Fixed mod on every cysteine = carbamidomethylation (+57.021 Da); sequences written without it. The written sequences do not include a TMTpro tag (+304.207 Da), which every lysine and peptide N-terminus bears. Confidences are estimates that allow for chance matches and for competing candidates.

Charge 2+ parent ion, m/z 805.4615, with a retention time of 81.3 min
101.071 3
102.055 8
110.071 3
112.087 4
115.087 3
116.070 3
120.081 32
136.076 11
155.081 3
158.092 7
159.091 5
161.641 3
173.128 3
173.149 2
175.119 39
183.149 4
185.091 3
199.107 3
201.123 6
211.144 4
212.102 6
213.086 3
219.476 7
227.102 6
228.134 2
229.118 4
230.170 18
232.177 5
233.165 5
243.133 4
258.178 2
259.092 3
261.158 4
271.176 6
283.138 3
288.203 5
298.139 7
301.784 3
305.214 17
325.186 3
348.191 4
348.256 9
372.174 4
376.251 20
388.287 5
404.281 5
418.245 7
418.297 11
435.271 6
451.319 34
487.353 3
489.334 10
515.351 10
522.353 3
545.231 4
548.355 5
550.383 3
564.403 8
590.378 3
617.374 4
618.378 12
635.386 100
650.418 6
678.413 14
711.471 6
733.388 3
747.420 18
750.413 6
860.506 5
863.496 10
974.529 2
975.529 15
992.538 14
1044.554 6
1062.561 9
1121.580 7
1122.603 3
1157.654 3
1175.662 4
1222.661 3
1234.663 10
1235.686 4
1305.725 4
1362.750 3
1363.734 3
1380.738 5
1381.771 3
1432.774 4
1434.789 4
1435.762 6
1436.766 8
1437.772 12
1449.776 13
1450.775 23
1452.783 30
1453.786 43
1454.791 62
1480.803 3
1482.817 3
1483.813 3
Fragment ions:
- y1, 175.119
- y2, 288.203
- y3, 435.271
- y4, 548.355
- y5, 635.386
- y6, 750.413
- y7, 863.496
- y8, 992.538
- y9, 1121.580
- y10, 1234.663
- b1, 376.251
- b2, 489.334
- b3, 618.378
- b4, 747.420
- b5, 860.506
- b6, 975.529
- b7, 1062.561
- y1-NH3, 158.092
- y2-NH3, 271.176
- y3-NH3, 418.245
- y5-H2O, 617.374
- y6-NH3, 733.388
- y8-H2O, 974.529
- b7-H2O, 1044.554
- a1, 348.256
- a3, 590.378
- SL-CO internal, 173.128
- SL internal, 201.123
- LD internal, 229.118
- LF-CO internal, 233.165
- LE internal, 243.133
- EE internal, 259.092
- LF internal, 261.158
- SLF internal, 348.191
- LEE internal, 372.174
- imm(E), 102.055
- imm(R-NH3), 112.087
- imm(F), 120.081
- intact tag, 305.214
Suggested sequence: ALEELDSLFLR
Reliability: almost certain, 99%
Molecular formula: C67[13C]7H121N15[15N]2O22
Calculated mass: 1608.9048 Da
Explained intensity: 48%
Bond coverage: 10 of 10
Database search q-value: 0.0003

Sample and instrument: Biological source: Arabidopsis thaliana. The study asks how autophagy contributes to acquired thermotolerance in Arabidopsis lacking the HSP70 co-chaperone FES1a. atg7 and atg7 fes1a seedlings were heat-acclimated, exposed to lethal heat stress and allowed to recover for 24 h, with unstressed seedlings as controls, in three biological replicates. Proteomes were compared by TMT quantitative proteomics. Recorded for this sample: material: seedlings; medium: MS solid medium. The protein sample was treated with trypsin for digestion. Fragmentation by HCD; spectra measured on Q Exactive HF.